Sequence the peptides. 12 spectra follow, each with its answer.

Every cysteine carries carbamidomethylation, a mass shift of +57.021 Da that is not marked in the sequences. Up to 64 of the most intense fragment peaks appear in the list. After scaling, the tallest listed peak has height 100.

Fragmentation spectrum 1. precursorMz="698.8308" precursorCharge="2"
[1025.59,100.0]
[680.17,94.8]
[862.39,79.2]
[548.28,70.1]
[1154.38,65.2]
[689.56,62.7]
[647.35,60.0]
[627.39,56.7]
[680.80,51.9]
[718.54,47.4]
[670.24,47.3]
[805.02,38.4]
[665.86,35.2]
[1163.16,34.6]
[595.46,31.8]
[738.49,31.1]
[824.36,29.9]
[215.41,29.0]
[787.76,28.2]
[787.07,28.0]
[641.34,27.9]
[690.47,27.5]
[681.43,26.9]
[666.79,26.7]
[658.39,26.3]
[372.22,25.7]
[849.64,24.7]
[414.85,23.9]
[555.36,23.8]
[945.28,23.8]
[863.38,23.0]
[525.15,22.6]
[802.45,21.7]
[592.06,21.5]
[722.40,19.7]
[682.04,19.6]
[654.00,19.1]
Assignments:
548.28  y5
647.35  y6
718.54  y7
862.39  y9
1025.59  y10
1154.38  y11
372.22  b3
592.06  b5
722.40  a7
689.56  precursor-H2O++
863.38  y9 isotope
Match: LEEYGSAVQDASK (very strong, 99%)
Protein: Serine/threonine-protein phosphatase 5 (Os05g0204900, B9FIT3); Location: 59-71; Observed mass: 1395.647 Da

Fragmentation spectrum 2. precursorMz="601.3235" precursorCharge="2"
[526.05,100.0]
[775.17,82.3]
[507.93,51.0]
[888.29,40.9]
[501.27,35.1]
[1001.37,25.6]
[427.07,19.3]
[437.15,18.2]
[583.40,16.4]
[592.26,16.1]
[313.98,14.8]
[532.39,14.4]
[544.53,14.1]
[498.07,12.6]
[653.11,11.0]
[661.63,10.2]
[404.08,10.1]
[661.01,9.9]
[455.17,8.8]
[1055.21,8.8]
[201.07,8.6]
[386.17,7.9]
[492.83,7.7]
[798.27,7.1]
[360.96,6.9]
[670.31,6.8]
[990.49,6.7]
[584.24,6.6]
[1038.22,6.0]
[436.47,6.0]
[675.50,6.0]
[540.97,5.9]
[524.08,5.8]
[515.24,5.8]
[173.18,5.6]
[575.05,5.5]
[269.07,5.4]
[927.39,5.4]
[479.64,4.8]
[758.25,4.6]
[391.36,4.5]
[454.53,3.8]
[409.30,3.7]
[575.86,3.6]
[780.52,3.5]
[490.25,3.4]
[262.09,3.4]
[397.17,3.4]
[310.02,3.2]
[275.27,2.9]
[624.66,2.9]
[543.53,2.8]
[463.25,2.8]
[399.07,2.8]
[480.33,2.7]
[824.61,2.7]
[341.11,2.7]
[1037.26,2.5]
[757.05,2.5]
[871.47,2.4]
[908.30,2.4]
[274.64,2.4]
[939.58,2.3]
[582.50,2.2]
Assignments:
404.08  y3
532.39  y4
661.01  y5
775.17  y6
888.29  y7
1001.37  y8
501.27  y8++
201.07  b2
313.98  b3
427.07  b4
670.31  b6
798.27  b7
927.39  b8
1055.21  b9
758.25  y6-NH3
524.08  b5-NH3
653.11  b6-NH3
1037.26  b9-H2O
399.07  a4
592.26  precursor-H2O++
Match: SLLLNEQEQK (very strong, 99%)
Observed mass: 1200.632 Da

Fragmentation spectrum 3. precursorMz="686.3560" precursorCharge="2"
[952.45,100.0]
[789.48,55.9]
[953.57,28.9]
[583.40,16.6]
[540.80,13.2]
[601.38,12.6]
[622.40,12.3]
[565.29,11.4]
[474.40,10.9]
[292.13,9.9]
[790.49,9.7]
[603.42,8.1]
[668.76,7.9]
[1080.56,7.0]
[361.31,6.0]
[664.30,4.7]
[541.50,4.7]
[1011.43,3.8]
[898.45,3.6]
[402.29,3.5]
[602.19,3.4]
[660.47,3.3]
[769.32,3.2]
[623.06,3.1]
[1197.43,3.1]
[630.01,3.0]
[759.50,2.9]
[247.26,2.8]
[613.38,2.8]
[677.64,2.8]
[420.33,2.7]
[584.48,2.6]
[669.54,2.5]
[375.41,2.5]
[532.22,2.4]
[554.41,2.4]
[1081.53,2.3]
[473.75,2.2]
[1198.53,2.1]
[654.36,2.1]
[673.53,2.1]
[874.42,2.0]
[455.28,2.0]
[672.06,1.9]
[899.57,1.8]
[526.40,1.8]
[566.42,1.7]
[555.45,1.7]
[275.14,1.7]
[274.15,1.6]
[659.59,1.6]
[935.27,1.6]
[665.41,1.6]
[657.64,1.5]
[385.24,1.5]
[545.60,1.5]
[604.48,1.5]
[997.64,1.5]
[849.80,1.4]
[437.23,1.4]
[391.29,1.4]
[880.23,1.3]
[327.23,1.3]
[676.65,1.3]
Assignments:
361.31  y2
474.40  y3
603.42  y4
789.48  y6
952.45  y7
1080.56  y8
540.80  y8++
622.40  y9++
292.13  b3
420.33  b4
583.40  b5
769.32  b7
898.45  b8
1011.43  b9
1197.43  b10
402.29  b4-H2O
565.29  b5-H2O
664.30  b6-H2O
654.36  a6
566.42  b5-H2O isotope
584.48  b5 isotope
604.48  y4 isotope
790.49  y6 isotope
899.57  b8 isotope
953.57  y7 isotope
1081.53  y8 isotope
1198.53  b10 isotope
Match: GAYKYVSELWR (very strong, 99%)
Observed mass: 1370.697 Da

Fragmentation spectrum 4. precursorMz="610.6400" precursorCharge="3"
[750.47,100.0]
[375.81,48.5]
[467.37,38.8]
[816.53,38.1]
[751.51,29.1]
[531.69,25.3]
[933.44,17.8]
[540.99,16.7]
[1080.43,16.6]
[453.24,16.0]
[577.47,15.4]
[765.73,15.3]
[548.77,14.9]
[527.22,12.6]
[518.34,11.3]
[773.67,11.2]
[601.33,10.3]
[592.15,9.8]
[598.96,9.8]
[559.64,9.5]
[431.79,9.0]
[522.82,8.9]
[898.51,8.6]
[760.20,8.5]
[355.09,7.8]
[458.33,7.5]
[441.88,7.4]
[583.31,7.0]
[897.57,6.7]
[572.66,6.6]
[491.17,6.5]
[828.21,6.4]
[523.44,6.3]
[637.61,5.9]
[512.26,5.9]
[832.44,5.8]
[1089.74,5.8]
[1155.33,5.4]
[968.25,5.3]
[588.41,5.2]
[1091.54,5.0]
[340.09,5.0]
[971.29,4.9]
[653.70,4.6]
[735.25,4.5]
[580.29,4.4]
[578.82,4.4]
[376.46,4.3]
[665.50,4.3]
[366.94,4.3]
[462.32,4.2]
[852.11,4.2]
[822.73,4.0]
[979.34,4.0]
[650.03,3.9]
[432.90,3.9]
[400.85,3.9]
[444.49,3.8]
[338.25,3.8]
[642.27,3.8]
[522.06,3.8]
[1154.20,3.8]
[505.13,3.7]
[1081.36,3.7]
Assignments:
750.47  y6
375.81  y6++
897.57  y7
760.20  y14++
816.53  y15++
431.79  b9++
933.44  b10
467.37  b10++
1080.43  b11
540.99  b11++
601.33  b6-H2O
531.69  b11-H2O++
751.51  y6 isotope
1081.36  b11 isotope
Match: TPLVAHGADAFPFTEEK (strong, 90%)
Protein: Probable nucleoredoxin 1-2 (Os03g0405900, Q7Y0F2); Location: 466-482; Observed mass: 1828.898 Da

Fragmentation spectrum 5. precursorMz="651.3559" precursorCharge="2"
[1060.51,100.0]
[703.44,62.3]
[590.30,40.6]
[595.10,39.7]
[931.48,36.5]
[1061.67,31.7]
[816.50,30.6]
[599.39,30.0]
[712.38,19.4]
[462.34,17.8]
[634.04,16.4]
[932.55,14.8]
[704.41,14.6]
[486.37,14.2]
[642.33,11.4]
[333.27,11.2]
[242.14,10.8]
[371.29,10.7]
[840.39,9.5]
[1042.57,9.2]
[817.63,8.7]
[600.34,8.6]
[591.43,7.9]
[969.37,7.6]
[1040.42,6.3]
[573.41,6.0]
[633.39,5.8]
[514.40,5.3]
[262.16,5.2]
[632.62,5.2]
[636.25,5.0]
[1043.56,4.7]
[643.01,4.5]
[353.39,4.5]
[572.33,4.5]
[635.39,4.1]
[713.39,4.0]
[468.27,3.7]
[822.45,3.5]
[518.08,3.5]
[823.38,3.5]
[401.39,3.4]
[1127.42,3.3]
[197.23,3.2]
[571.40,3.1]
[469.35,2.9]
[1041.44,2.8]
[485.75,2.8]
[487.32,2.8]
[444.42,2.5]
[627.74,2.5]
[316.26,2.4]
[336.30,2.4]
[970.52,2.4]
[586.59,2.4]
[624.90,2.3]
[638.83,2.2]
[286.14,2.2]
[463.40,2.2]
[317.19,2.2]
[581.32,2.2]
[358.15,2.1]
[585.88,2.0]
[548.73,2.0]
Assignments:
262.16  y2
333.27  y3
462.34  y4
590.30  y5
703.44  y6
816.50  y7
931.48  y8
1060.51  y9
595.10  y10++
242.14  b2
371.29  b3
486.37  b4
599.39  b5
712.38  b6
840.39  b7
316.26  y3-NH3
572.33  y5-H2O
1042.57  y9-H2O
468.27  b4-H2O
581.32  b5-H2O
822.45  b7-H2O
571.40  a5
642.33  precursor-H2O++
463.40  y4 isotope
487.32  b4 isotope
591.43  y5 isotope
600.34  b5 isotope
704.41  y6 isotope
713.39  b6 isotope
817.63  y7 isotope
932.55  y8 isotope
1061.67  y9 isotope
Match: LKEDILQEASR (very strong, 99%)
Observed mass: 1300.697 Da

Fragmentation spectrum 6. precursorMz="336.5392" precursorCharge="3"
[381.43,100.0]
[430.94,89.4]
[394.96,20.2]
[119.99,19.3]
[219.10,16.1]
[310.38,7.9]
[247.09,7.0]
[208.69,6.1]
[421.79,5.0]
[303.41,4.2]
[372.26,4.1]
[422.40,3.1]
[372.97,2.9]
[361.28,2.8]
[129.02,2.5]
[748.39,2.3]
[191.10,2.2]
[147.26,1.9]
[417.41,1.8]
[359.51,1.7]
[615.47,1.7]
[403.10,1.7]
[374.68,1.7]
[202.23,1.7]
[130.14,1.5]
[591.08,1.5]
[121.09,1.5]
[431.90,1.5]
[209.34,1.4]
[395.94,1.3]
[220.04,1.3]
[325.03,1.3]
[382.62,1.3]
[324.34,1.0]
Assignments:
361.28  y3
303.41  y5++
381.43  y6++
430.94  y7++
247.09  b2
748.39  b6
129.02  y1-H2O
372.26  y6-H2O++
421.79  y7-H2O++
219.10  a2
119.99  immonium F
Match: FVRPFTLK (very strong, 99%)
Observed mass: 1006.596 Da

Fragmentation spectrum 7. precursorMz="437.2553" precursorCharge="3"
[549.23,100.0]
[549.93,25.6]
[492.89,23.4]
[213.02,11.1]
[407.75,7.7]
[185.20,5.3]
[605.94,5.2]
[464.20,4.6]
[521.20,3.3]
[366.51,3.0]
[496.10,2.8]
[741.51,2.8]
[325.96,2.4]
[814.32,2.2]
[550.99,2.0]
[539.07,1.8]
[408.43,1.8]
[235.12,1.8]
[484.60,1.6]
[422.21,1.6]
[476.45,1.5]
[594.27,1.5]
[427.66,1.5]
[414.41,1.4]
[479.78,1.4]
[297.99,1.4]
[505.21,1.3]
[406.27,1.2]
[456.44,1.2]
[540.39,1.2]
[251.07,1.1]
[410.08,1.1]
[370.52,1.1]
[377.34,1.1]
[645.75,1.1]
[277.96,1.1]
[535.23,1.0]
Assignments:
814.32  y8
407.75  y8++
464.20  y9++
492.89  y10++
549.23  y11++
366.51  y11+++
605.94  y12++
213.02  b2
496.10  b5
185.20  a2
Match: VLLGIGGGHYAPR (very strong, 99%)
Observed mass: 1308.744 Da

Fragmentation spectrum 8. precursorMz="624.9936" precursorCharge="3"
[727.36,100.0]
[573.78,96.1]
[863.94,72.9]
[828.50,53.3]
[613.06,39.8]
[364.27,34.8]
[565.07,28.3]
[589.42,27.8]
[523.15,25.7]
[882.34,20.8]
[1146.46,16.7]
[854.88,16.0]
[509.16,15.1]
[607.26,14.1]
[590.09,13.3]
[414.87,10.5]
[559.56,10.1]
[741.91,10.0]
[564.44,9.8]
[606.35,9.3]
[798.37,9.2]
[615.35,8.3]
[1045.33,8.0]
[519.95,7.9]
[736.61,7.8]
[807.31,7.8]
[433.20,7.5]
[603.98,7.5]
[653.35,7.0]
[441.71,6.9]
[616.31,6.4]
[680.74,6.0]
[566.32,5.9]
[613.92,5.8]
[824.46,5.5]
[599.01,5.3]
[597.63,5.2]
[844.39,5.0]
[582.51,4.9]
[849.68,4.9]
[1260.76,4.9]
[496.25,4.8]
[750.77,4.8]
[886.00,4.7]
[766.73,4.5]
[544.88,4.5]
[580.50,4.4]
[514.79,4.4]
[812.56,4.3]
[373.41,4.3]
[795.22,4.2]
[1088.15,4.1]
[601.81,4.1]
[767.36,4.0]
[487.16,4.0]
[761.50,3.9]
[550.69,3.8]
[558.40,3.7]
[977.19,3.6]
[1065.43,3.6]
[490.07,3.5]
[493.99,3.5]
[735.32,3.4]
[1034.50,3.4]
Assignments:
727.36  y6
364.27  y6++
828.50  y7
414.87  y7++
496.25  y8++
433.20  b3
653.35  b5
767.36  b6
882.34  b7
441.71  b7++
1045.33  b8
523.15  b8++
1146.46  b9
573.78  b9++
750.77  b12++
807.31  b13++
863.94  b14++
741.91  b12-H2O++
798.37  b13-H2O++
854.88  b14-H2O++
Match: RFEGYNDYTPEQLIK (very strong, 99%)
Protein: Proteasome subunit alpha type-1 (PAF1, P52428); Location: 175-189; Observed mass: 1871.959 Da

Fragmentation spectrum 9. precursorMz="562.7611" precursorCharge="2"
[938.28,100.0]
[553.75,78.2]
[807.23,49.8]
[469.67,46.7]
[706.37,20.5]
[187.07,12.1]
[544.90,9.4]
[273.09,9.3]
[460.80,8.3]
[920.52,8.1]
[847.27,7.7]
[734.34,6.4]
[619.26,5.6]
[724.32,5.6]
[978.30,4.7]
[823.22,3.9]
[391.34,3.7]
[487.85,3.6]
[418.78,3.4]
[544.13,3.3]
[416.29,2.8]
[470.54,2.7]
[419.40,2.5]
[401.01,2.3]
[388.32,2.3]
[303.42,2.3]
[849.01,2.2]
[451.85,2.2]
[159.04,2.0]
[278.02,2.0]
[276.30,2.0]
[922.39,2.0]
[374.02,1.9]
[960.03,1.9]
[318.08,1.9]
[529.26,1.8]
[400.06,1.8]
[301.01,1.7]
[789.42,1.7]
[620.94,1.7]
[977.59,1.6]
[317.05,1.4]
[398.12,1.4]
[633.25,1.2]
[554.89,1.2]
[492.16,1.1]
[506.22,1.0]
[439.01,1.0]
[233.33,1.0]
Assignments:
619.26  y5
706.37  y6
807.23  y7
938.28  y8
469.67  y8++
187.07  b2
978.30  b9
920.52  y8-H2O
460.80  y8-H2O++
401.01  b4-H2O
159.04  a2
553.75  precursor-H2O++
Match: SVMTSDDIEK (very strong, 98%)
Protein: DnaK-type molecular chaperone (Os02g0774300, A0A0P0VQ36); Location: 619-628; Observed mass: 1123.508 Da

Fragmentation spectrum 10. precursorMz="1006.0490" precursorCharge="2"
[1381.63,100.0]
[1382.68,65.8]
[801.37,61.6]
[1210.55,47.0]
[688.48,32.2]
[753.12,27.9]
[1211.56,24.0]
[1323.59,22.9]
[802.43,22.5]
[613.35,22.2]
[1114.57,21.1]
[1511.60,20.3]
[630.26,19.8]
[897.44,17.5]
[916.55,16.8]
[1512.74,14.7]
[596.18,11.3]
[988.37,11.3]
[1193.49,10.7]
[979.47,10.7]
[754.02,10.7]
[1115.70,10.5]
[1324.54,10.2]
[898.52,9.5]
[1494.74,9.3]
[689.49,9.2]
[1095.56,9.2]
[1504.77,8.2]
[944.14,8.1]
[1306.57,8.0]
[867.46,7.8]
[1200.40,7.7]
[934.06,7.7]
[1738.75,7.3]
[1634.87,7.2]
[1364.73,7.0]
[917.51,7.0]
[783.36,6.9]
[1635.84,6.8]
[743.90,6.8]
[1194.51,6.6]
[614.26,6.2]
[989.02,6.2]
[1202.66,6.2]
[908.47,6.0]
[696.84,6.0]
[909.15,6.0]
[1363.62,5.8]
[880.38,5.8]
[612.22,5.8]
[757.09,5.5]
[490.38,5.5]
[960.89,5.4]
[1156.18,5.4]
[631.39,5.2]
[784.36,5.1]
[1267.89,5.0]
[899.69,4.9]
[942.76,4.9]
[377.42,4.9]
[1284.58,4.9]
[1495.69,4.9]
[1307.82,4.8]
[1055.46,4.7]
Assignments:
490.38  y4
688.48  y6
801.37  y7
916.55  y8
1114.57  y10
1284.58  y12
1381.63  y13
1494.74  y14
630.26  b5
897.44  b8
1095.56  b10
1210.55  b11
1323.59  b12
1634.87  b15
783.36  y7-H2O
1363.62  y13-H2O
1364.73  y13-NH3
612.22  b5-H2O
613.35  b5-NH3
880.38  b8-NH3
979.47  b9-NH3
1193.49  b11-NH3
1306.57  b12-NH3
1504.77  b14-NH3
631.39  b5 isotope
689.49  y6 isotope
802.43  y7 isotope
898.52  b8 isotope
917.51  y8 isotope
1115.70  y10 isotope
1194.51  b11-NH3 isotope
1211.56  b11 isotope
1324.54  b12 isotope
1382.68  y13 isotope
1495.69  y14 isotope
1635.84  b15 isotope
Match: KNCNLPGIVVDLPTLTEK (very strong, 99%)
Protein: Pyruvate kinase (Os04g0677500, Q0J908); Location: 177-194; Observed mass: 2010.083 Da

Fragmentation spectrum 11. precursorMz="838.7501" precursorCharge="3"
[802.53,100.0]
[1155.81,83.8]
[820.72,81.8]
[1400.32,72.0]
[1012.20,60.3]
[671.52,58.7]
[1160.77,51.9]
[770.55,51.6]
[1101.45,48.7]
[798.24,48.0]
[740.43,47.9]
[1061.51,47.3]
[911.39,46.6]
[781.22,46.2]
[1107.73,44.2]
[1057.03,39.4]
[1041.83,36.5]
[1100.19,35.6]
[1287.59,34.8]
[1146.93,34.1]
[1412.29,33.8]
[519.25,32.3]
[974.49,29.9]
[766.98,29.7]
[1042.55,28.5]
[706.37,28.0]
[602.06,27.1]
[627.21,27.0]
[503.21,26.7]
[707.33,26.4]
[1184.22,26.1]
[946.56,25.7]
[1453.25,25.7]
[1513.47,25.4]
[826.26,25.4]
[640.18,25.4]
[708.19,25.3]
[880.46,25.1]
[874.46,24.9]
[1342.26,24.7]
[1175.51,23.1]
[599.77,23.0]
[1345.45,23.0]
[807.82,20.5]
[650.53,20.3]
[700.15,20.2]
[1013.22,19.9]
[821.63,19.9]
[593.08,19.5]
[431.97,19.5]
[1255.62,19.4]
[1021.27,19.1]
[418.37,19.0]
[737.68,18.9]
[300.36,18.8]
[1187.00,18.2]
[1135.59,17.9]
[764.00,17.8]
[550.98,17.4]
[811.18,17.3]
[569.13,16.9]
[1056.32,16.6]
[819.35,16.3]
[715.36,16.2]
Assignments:
431.97  y4
974.49  y9
1061.51  y10
1160.77  y11
802.53  y16++
798.24  b8
911.39  b9
1255.62  b13
1041.83  b21++
1155.81  b23++
1146.93  b23-H2O++
1175.51  b24-H2O++
Match: ANLDDVAVLTGGEVVSEDQGLDLGK (strong, 90%)
Protein: Chaperonin (Os05g0540300, A0A0P0WQG6); Location: 324-348; Observed mass: 2513.228 Da

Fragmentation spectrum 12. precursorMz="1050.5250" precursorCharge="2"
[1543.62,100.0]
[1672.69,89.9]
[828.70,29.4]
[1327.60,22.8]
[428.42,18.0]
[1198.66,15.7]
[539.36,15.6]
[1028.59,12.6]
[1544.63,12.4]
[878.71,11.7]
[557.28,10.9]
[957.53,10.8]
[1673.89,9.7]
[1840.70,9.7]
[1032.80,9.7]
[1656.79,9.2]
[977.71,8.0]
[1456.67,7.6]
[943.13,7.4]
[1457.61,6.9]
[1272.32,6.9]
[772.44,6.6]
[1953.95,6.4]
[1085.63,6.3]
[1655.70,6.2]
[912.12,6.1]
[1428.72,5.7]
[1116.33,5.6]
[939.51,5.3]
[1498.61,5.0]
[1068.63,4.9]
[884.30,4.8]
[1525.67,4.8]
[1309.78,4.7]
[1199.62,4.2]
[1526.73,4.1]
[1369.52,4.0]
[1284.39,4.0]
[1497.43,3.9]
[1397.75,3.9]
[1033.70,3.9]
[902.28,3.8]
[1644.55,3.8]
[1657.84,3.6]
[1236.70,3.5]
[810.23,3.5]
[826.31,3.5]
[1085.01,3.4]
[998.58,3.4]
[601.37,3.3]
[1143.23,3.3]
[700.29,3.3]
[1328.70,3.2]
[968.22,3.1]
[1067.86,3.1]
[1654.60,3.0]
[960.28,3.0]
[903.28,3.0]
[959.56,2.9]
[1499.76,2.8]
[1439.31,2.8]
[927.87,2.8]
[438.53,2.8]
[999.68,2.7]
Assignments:
428.42  y4
957.53  y8
1085.63  y9
1198.66  y10
1327.60  y11
1456.67  y12
1543.62  y13
1656.79  y14
878.71  y15++
943.13  y16++
902.28  b8
1428.72  b12
1672.69  b14
1840.70  b16
1953.95  b17
977.71  b17++
939.51  y8-H2O
1068.63  y9-NH3
884.30  b8-H2O
998.58  b9-NH3
1654.60  b14-H2O
1655.70  b14-NH3
539.36  b5-H2O or y5-H2O
557.28  b5 or y5
828.70  y7 or y14++
999.68  b9-NH3 isotope
1199.62  y10 isotope
1328.70  y11 isotope
1457.61  y12 isotope
1544.63  y13 isotope
1657.84  y14 isotope
1673.89  b14 isotope
Match: TNEVLSEEIQERDEPALK (very strong, 99%)
Protein: Nucleosome assembly protein 1;1 (NAP1;1, Q5VND6); Location: 144-161; Observed mass: 2099.035 Da

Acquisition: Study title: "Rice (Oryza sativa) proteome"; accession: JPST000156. Taxon: Oryza sativa. Peptides were produced with trypsin as the protease. The measurements were made on LTQ Orbitrap. MS2 resolution: low (0.5 m/z tolerance).